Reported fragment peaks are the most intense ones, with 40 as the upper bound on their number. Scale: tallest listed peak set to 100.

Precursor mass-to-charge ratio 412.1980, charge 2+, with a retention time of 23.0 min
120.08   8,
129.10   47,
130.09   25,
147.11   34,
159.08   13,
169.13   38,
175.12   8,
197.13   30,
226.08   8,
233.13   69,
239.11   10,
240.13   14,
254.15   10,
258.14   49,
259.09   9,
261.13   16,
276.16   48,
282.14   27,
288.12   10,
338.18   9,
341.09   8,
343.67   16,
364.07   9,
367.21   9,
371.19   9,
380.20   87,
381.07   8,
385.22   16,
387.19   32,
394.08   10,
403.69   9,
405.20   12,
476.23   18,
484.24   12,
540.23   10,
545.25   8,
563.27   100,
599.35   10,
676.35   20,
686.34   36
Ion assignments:
ion	m/z
y1+	147.11
y2+	276.16
y3+	405.20
y4+	476.23
y5+	563.27
y6+	676.35
b2+	261.13
y1-H2O+	129.10
y1-NH3+	130.09
y2-H2O+	258.14
y3-H2O+	387.19
y5-H2O+	545.25
b2-CH4SO+	197.13
b5-CH4SO+	484.24
a2+	233.13
p-CH4SO++	380.20
p-NH3++	403.69
internal SA	159.08
internal EE	259.09
internal SAE	288.12
Possible identities:
#1 M(+15.99)LSAEEK: near certain, 99%
PTMs: oxidation on M1 | Elemental formula: C33H58N8O14S | Theoretical neutral mass: 822.3793 Da | Mass error: +2.6 ppm | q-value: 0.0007 | Neutral mass: 822.381 Da

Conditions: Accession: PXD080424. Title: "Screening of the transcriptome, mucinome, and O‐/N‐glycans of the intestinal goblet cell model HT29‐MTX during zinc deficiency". Sample source (organism): Homo sapiens. Proteolysis was carried out with trypsin. MS2 spectra: HCD, acquired on Orbitrap Eclipse.